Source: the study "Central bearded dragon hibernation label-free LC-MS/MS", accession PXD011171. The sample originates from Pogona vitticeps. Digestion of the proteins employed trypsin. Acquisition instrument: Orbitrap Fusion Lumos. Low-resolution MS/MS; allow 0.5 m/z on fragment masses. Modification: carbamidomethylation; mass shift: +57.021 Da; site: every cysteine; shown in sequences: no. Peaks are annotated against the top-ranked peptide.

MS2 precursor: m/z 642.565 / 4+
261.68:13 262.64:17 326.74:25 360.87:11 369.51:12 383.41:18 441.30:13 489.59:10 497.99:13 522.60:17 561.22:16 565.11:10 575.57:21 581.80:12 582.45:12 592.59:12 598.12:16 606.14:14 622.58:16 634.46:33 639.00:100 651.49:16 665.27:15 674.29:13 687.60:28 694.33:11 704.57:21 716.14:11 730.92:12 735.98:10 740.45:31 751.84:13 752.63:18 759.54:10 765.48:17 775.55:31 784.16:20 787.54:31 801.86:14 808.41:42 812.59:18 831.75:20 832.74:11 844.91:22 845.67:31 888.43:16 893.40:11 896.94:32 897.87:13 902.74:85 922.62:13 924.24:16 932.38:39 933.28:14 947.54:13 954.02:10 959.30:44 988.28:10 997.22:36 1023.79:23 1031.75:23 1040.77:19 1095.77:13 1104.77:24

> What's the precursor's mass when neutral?
Mass (neutral) 2566.231 Da, computed as (m/z − 1.00728) × 4.

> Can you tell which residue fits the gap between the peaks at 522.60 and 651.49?
That is a gap of 128.89, so it matches glutamate (E) (residue mass 129.04).

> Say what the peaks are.
575.57 = y5, 704.57 = y6, 775.55 = y7, 787.54 = y14++, 902.74 = y16++, 959.30 = y17++, 1023.79 = y18++, 522.60 = b4, 651.49 = b5, 497.99 = b8++, 598.12 = b10++, 740.45 = b12++, 896.94 = b15++, 932.38 = b16++, 997.22 = b17++, 1040.77 = b18++, 1104.77 = b19++, 988.28 = b17-H2O++

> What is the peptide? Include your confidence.
KQQHELDDAEERAEIAESQVNK
Confidence: 99%

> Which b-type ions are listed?
b4, b5, b8, b10, b12, b15, b16, b17, b18 and b19.

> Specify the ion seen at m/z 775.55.
It is y7 at m/z 775.55: the last 7 residues (AESQVNK), charge 1+.

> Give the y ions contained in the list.
y5, y6, y7, y14, y16, y17 and y18.